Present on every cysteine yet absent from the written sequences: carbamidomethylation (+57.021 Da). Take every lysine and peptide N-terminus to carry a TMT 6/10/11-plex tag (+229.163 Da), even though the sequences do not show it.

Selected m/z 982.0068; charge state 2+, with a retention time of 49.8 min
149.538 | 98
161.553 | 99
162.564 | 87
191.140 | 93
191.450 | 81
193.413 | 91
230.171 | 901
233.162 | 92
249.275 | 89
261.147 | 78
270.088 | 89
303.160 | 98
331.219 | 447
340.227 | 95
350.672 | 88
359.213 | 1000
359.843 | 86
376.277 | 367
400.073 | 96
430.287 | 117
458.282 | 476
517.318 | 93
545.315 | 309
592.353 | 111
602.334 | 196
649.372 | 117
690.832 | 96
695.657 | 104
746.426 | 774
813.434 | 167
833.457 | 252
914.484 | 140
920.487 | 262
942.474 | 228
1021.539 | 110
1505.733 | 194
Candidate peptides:
1. EVSGPNETSSPGSEK (prob. 99%)
Modified residues: only the fixed ones; Monoisotopic mass: 1961.9948 Da; Order not shown by the fragments: P5-N6, S13-E14
Fragment matches:
149.538 | 98 [?]
161.553 | 99 [?]
162.564 | 87 [?]
191.140 | 93 [?]
191.450 | 81 [?]
193.413 | 91 [?]
230.171 | 901 [intact tag]
233.162 | 92 [?]
249.275 | 89 [?]
261.147 | 78 [?]
270.088 | 89 [?]
303.160 | 98 [?]
331.219 | 447 [a1]
340.227 | 95 [?]
350.672 | 88 [?]
359.213 | 1000 [b1]
359.843 | 86 [?]
376.277 | 367 [y1]
400.073 | 96 [?]
430.287 | 117 [a2]
458.282 | 476 [b2]
517.318 | 93 [a3]
545.315 | 309 [b3]
592.353 | 111 [y3]
602.334 | 196 [b4]
649.372 | 117 [y4]
690.832 | 96 [?]
695.657 | 104 [?]
746.426 | 774 [y5]
813.434 | 167 [b6]
833.457 | 252 [y6]
914.484 | 140 [a7]
920.487 | 262 [y7]
942.474 | 228 [b7]
1021.539 | 110 [y8]
1505.733 | 194 [y13]

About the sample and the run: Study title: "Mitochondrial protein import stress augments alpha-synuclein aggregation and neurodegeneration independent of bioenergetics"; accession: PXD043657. The origin of the sample is Mus musculus. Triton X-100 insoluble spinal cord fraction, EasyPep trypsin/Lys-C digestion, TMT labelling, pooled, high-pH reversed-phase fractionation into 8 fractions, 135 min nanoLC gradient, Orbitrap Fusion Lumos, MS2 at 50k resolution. Sample conditions: material: spinal cord, Triton X-100 insoluble fraction; extract: 0.5% Triton X-100 insoluble fraction. Cleaved with trypsin. Which instrument? Orbitrap Fusion Lumos.